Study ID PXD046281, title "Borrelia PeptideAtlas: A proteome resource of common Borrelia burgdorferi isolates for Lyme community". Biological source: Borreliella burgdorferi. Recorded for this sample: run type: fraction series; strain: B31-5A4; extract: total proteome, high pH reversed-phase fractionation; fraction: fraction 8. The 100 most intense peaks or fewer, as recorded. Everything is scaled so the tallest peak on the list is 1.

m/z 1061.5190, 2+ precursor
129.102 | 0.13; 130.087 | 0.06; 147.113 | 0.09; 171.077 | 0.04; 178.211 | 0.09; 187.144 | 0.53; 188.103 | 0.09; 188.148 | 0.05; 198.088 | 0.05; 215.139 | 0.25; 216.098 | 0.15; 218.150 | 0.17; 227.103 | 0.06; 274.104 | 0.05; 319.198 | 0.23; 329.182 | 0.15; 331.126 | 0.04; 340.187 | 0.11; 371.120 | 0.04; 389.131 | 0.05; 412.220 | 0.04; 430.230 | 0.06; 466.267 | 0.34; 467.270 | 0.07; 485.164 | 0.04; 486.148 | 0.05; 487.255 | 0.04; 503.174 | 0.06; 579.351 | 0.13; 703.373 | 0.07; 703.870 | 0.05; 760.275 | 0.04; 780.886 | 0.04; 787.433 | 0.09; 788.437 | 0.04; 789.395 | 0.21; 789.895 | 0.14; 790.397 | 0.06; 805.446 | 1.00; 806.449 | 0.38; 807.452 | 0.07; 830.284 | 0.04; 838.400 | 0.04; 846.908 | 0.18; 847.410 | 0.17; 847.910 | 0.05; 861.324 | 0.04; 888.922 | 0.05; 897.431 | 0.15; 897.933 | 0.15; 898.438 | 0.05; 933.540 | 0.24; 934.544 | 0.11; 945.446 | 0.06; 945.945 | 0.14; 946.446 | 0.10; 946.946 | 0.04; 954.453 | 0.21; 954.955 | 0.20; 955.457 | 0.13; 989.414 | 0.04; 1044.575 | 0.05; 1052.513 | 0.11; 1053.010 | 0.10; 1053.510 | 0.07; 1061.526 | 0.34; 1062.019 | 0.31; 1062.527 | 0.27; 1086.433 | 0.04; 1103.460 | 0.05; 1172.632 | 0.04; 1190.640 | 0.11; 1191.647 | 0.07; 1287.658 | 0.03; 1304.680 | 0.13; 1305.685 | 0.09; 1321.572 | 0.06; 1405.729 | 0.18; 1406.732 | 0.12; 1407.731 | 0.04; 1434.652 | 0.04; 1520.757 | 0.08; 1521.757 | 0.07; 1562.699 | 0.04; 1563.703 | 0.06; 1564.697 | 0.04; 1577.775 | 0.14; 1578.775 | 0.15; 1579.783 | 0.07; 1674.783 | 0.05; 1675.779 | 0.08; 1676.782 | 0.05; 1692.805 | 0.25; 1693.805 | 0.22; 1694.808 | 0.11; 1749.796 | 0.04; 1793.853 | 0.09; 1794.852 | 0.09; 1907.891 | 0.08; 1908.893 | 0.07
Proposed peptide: TINTN[Deamidated]GDTNEQKPEIFTAK
Confidence: 0.99
Elemental formula: C90H144N24O35; Precursor mass error: +0.4 ppm; Explained intensity: 93%; Residues the ladder does not order: T1-I2, E10-Q11, P13-E14
Interpreted peaks: y1-H2O at 129.102, y1-NH3 at 130.087, y1 at 147.113, a2 at 187.144, int(NT-CO) at 188.103, a2 13C at 188.148, int(NT-H2O) at 198.088, b2 at 215.139, int(NT) at 216.098, y2 at 218.150, int(PE) at 227.103, int(TN[Deamidated]G) at 274.104, y3 at 319.198, b3 at 329.182, int(NTN[Deamidated]) at 331.126, int(PEI) at 340.187, int(TN[Deamidated]GD) at 389.131, b4-H2O at 412.220, b4 at 430.230, y4 at 466.267, y4 13C at 467.270, int(PEIF) at 487.255, y5 at 579.351, y12(2+) at 703.373, y12(2+) 13C at 703.870, y14-NH3(2+) at 780.886, y7-H2O at 787.433, y7-H2O 13C at 788.437, y14(2+) at 789.395, y14(2+) 13C at 789.895, y14(2+) 13C2 at 790.397, y7 at 805.446, y7 13C at 806.449, y7 13C2 at 807.452, y15-NH3(2+) at 838.400, y15(2+) at 846.908, y15(2+) 13C at 847.410, y15(2+) 13C2 at 847.910, y16-NH3(2+) at 888.922, y16(2+) at 897.431, y16(2+) 13C at 897.933, y16(2+) 13C2 at 898.438, y8 at 933.540, y8 13C at 934.544, y17-H2O(2+) at 945.446, y17-NH3(2+) at 945.945, y17-NH3(2+) 13C at 946.446, y17-NH3(2+) 13C2 at 946.946, y17(2+) at 954.453, y17(2+) 13C at 954.955, y17(2+) 13C2 at 955.457, y9-NH3 at 1044.575, prec-H2O(2+) at 1052.513, prec-H2O(2+) 13C at 1053.010, prec-H2O(2+) 13C2 at 1053.510, prec(2+) at 1061.526, prec(2+) 13C at 1062.019, prec(2+) 13C2 at 1062.527, y10-H2O at 1172.632, y10 at 1190.640, y10 13C at 1191.647, y11-NH3 at 1287.658, y11 at 1304.680, y11 13C at 1305.685, y12 at 1405.729, y12 13C at 1406.732, y12 13C2 at 1407.731, y13 at 1520.757, y13 13C at 1521.757, y14 at 1577.775, y14 13C at 1578.775, y14 13C2 at 1579.783, y15-H2O at 1674.783, y15-NH3 at 1675.779, y15-NH3 13C at 1676.782, y15 at 1692.805, y15 13C at 1693.805, y15 13C2 at 1694.808, y16 at 1793.853, y16 13C at 1794.852, y17 at 1907.891, y17 13C at 1908.893